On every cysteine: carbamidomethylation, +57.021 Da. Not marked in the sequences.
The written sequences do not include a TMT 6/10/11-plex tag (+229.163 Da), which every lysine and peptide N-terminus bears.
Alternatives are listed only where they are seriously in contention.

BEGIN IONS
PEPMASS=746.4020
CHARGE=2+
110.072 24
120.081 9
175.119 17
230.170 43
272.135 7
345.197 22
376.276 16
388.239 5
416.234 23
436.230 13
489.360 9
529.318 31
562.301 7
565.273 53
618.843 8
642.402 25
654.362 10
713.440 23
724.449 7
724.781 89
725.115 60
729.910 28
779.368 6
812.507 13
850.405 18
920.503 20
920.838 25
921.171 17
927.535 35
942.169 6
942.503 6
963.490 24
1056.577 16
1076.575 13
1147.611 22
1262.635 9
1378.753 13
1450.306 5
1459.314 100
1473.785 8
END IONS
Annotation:
| m/z | ion |
|---|---|
| 175.119 | y1 +R |
| 436.230 | y3 +FN |
| 565.273 | y4 +E |
| 779.368 | y6 +VD |
| 850.405 | y7 +A |
| 963.490 | y8 +I |
| 1076.575 | y9 +I |
| 1147.611 | y10 +A |
| 345.197 | b1 +D |
| 416.234 | b2 +A |
| 529.318 | b3 +I |
| 642.402 | b4 +I |
| 713.440 | b5 +A |
| 812.507 | b6 +V |
| 927.535 | b7 +D |
| 1056.577 | b8 +E |
| 272.135 | y2-NH3 |
| 388.239 | a2 |
| 120.081 | F immonium |
| 230.170 | whole tag |
Suggested sequence: DAIIAVDEFNR, probability 99%
Calculated monoisotopic mass: 1490.7932 Da
Intensity explained: 47%
From protein: Transcription-repair-coupling factor (mfd, Q99WA0)
Location: 300-310
Taxon: Staphylococcus aureus
Precursor neutral mass: 1490.789 Da
Residues whose order the peaks leave open: F9-N10

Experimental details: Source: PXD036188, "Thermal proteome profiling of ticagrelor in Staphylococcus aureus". Sample organism: Staphylococcus aureus. Experimental condition: tmt mix: ticagrelor doses and temperatures (2D thermal proteome profiling). The digestion used trypsin. Instrument: Q Exactive.